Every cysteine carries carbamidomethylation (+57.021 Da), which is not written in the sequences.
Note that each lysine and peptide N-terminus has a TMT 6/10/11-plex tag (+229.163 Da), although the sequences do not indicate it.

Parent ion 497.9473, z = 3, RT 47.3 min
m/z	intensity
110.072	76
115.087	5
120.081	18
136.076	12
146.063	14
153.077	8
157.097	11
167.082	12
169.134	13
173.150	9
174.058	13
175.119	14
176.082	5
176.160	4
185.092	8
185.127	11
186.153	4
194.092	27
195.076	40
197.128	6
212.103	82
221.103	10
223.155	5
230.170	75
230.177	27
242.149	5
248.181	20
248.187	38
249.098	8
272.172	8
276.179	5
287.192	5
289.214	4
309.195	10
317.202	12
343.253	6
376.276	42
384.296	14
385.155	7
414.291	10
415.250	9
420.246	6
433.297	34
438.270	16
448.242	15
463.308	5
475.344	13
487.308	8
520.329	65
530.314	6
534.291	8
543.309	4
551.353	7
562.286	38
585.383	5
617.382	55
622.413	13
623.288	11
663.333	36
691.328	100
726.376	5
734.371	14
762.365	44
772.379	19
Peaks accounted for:
  376.276 y1 +K
  433.297 y2 +G
  520.329 y3 +S
  617.382 y4 +P
  309.195 y4++
  317.202 b1 +S
  448.242 b2 +M
  562.286 b3 +N
  691.328 b4 +E
  762.365 b5 +A
  420.246 a2
  534.291 a3
  663.333 a4
  734.371 a5
  230.170 whole tag
Top candidate: SMNEAIPSGK [99%]
PTMs: only the fixed ones
Elemental formula: C58[13C]8H112N14[15N]2O20S
Precursor error: +2.1 ppm
Backbone bonds with an ion: 9 of 9
Species: Homo sapiens

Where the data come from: Species sampled: Homo sapiens. Conditions of this sample: run type: fraction series; material: cells; fraction: 4. Proteolysis was carried out with trypsin. Measured on Q Exactive HF (HCD).